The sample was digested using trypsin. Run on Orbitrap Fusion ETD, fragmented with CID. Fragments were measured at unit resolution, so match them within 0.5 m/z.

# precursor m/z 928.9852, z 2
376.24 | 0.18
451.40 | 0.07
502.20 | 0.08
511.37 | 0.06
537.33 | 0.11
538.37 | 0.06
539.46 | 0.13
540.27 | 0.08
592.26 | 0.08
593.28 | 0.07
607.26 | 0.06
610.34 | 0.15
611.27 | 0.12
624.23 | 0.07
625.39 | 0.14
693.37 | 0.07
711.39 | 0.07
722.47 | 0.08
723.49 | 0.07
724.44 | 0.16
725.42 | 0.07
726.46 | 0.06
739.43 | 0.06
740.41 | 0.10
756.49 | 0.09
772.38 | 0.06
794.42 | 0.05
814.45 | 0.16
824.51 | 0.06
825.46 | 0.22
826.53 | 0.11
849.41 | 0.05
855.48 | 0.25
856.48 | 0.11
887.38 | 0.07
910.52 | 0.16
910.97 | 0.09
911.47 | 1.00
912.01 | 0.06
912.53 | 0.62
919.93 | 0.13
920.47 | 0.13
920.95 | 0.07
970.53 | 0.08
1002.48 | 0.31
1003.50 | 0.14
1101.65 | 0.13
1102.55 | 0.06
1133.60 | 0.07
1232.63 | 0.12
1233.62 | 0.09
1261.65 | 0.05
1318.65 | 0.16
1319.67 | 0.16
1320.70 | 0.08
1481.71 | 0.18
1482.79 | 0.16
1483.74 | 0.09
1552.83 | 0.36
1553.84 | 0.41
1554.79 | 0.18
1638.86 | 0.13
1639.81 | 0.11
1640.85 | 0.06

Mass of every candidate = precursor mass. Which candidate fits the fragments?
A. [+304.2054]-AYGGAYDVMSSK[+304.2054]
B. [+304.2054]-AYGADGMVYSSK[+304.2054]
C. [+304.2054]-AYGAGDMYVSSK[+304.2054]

A, i.e. [+304.2054]-AYGGAYDVMSSK[+304.2054].

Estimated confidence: almost certain, 99%
Assignments: {"1002.48": "b7", "855.48": "y5", "1481.71": "y11", "376.24": "b1", "1318.65": "y10", "1482.79": "y11 isotope", "1319.67": "b10", "724.44": "b5", "625.39": "y3", "1003.50": "b7 isotope", "1101.65": "b8", "919.93": "p-H2O++", "539.46": "b2", "1232.63": "b9", "856.48": "y5 isotope", "756.49": "y4", "1233.62": "b9 isotope", "970.53": "y6", "1320.70": "b10 isotope", "451.40": "y1", "887.38": "b6", "1133.60": "y7", "725.42": "b5 isotope", "739.43": "y4-NH3", "538.37": "y2", "511.37": "a2", "1102.55": "b8 isotope", "1261.65": "y9"}